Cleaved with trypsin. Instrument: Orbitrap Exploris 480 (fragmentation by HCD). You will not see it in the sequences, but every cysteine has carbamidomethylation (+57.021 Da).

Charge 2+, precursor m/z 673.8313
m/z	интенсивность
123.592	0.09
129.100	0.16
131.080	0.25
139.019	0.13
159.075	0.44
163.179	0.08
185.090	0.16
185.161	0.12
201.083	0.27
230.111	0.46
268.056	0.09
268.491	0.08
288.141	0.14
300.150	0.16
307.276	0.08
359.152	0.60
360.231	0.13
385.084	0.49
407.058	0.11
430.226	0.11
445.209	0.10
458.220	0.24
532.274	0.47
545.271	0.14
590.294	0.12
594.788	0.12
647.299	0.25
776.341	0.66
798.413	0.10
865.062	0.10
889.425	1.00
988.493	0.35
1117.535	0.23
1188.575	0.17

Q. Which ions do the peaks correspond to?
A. 360.231 y3; 532.274 y5; 647.299 y6; 776.341 y7; 889.425 y8; 988.493 y9; 1117.535 y10; 1188.575 y11; 594.788 y11++; 159.075 b2; 230.111 b3; 359.152 b4; 458.220 b5; 129.100 y1-H2O; 131.080 a2; 430.226 a5; 201.083 internal-AE; 300.150 internal-AEV

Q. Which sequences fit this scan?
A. SAAEVIEDGDRGK
Reliability: 0.99

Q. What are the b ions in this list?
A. b2, b3, b4 and b5.

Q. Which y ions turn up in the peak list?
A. y3, y5, y6, y7, y8, y9, y10 and y11.

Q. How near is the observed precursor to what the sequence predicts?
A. That is an error of +0.5 ppm, since the calculated m/z is 673.8310.

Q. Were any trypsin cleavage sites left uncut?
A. 1, on the C-terminal side of R11.